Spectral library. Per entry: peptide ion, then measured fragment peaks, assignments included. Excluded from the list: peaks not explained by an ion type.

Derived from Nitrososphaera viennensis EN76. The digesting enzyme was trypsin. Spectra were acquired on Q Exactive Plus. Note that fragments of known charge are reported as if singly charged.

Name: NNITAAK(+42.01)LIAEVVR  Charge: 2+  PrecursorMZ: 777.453
229.093 [1.000] <b2>
342.179 [0.562] <b3>
686.417 [0.231] <y6>
799.510 [0.173] <y7>
969.617 [0.108] <y8>
1040.646 [0.361] <y9>
1111.683 [0.664] <y10>
1212.731 [0.911] <y11>
ID confidence: fairly confident

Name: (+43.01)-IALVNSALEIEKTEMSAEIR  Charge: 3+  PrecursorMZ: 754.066
157.097 [0.420] <b1>
157.133 [0.045] <int AL-CO>
185.129 [0.125] <int AL>
202.083 [0.037] <int NS>
228.134 [1.000] <b2>
288.203 [0.069] <y2>
313.222 [0.050] <a3>
341.218 [0.389] <b3>
706.353 [0.086] <y6>
936.441 [0.254] <y8>
960.494 [0.156] <y17(2+)>
1052.554 [0.067] <y19(2+)>
1064.545 [0.122] <y9>
1193.571 [0.250] <y10>
1306.673 [0.079] <y11>
1435.702 [0.057] <y12>
1548.791 [0.051] <y13>
1820.906 [0.383] <y16>
ID confidence: fairly confident

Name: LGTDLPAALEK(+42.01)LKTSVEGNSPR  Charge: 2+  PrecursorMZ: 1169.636
171.112 [0.012] <b2>
240.135 [0.012] <int PAA>
272.171 [0.020] <y2>
359.198 [0.027] <y3>
369.177 [0.019] <b4-H2O>
387.189 [0.096] <b4>
472.277 [0.070] <a5>
482.261 [0.027] <b5-H2O>
500.268 [0.026] <b5>
530.268 [0.042] <y5>
652.365 [0.019] <int PAALEK(+42.01)>
659.316 [0.020] <y6>
668.361 [0.011] <b7>
739.392 [0.014] <b8>
758.380 [0.012] <y7>
845.407 [0.087] <y8>
920.008 [0.127] <y17(2+)>
946.455 [0.142] <y9>
976.537 [0.045] <y18(2+)>
981.520 [0.012] <b10>
1074.559 [0.111] <y10>
1187.639 [0.081] <y11>
1357.732 [0.067] <y12>
1486.791 [0.130] <y13>
1599.878 [0.052] <y14>
1670.881 [0.031] <y15>
1741.910 [0.016] <y16>
1838.994 [0.347] <y17>
2338.263 [1.000] <prec>
ID confidence: fairly confident